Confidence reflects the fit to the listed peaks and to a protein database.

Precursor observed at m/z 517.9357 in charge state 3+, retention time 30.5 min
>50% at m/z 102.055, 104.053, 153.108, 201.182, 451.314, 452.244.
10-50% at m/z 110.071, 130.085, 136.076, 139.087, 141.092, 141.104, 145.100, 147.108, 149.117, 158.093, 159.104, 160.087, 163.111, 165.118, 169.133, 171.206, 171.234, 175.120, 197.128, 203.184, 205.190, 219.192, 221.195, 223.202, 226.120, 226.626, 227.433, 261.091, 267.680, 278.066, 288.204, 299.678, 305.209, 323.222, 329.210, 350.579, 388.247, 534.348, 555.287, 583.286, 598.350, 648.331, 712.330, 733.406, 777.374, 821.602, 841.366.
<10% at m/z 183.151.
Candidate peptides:
#1 (itraq8)-M(ox)MEEIM(ox)K(itraq8), probability 99%
Modified residues: an iTRAQ 8-plex tag on the N-terminus, oxidation on M1, oxidation on M6 and an iTRAQ 8-plex tag on K7 | Monoisotopic mass: 1550.7968 Da | Matched intensity: 39% | Measured neutral mass: 1550.785 Da | Order not fixed by the main ion series: none
What each peak is: imm(E) = 102.055, imm(M) = 104.053, y2-CH4SO++ = 267.680, y2++ = 299.678, whole tag = 305.209, y1 = 451.314, b1 = 452.244, y2-CH4SO = 534.348, a2 = 555.287, b2 = 583.286, y2 = 598.350, b3-CH4SO = 648.331, b3 = 712.330, b4-CH4SO = 777.374, b4 = 841.366

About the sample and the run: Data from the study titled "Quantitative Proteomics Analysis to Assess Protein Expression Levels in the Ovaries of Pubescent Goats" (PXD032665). Taxon: Capra hircus. The protease used was trypsin. Acquisition instrument: Q Exactive HF.